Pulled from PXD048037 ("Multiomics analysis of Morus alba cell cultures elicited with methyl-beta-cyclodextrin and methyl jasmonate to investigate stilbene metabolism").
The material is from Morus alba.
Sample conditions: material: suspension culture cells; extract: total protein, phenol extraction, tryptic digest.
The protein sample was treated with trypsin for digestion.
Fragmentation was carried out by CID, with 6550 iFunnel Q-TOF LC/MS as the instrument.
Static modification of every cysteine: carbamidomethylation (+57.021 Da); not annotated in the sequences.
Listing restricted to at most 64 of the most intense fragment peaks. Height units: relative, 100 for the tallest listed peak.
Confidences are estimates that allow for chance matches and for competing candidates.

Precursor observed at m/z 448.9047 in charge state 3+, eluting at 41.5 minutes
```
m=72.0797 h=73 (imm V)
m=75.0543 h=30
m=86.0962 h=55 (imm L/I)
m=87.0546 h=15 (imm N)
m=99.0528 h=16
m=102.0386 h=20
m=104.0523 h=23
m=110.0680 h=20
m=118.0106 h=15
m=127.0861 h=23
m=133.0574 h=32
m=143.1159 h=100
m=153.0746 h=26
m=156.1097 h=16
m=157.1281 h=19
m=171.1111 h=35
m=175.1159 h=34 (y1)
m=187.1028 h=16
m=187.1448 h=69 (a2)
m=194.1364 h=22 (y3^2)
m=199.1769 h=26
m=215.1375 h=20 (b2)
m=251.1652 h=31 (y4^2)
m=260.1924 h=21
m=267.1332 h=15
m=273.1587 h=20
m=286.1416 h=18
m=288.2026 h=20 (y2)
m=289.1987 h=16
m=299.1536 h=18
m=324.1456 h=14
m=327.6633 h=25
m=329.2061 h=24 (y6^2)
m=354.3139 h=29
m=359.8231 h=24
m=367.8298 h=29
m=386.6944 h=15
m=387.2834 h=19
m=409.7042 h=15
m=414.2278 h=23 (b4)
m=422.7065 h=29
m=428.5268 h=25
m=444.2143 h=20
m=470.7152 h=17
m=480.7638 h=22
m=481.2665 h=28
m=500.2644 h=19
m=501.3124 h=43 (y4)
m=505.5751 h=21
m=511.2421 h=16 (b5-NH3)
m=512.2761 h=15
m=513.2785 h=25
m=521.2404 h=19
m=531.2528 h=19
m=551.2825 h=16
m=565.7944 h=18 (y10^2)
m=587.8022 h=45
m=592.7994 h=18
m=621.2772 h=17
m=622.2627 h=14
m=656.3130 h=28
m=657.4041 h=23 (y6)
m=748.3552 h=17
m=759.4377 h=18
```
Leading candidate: TLAQNCGVNVIR
Reliability: very high, 99%
Modifications: only the fixed ones
Formula: C55H97N19O18S
Calculated monoisotopic mass: 1343.6980 Da
Explained intensity: 30%
Protein: T-complex protein 1 subunit gamma (L484_020407, W9RFH2)
Position in protein: 1256-1267